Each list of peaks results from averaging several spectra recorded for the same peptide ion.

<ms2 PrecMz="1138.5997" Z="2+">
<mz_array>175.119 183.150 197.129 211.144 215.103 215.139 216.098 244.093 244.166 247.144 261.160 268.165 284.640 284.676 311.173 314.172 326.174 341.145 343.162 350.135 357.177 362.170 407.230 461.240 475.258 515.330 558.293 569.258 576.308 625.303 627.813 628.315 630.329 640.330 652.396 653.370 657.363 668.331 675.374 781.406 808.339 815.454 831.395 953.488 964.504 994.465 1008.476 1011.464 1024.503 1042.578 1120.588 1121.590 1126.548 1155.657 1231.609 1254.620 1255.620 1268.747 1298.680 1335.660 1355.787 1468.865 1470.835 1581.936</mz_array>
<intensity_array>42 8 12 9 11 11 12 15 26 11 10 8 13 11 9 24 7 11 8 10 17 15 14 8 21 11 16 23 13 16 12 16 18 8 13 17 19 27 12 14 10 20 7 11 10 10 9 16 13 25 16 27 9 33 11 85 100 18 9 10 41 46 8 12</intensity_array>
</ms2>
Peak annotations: 175.119 = y1 +R | 515.330 = y4 +NLL | 652.396 = y5 +H | 815.454 = y6 +Y | 1042.578 = y8 +NL | 1155.657 = y9 +L | 1268.747 = y10 +L | 1355.787 = y11 +S | 1468.865 = y12 +L | 1581.936 = y13 +I | 350.135 = b3 +YGE | 808.339 = b7
Matches:
1) YGESEEILSLLNLYHNLLR: high, 99%
Elemental formula: C103H162N26O32
Share of listed intensity explained: 25%
From protein: PKHD-type hydroxylase YbiX (ybiX, P75779)
Residues: 202-220
Organism: Escherichia coli
Order not shown by the fragments: Y1-E3, S4-E6, N12-L13, N16-L18

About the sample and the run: This sample is of Escherichia coli origin. Frag. method: HCD.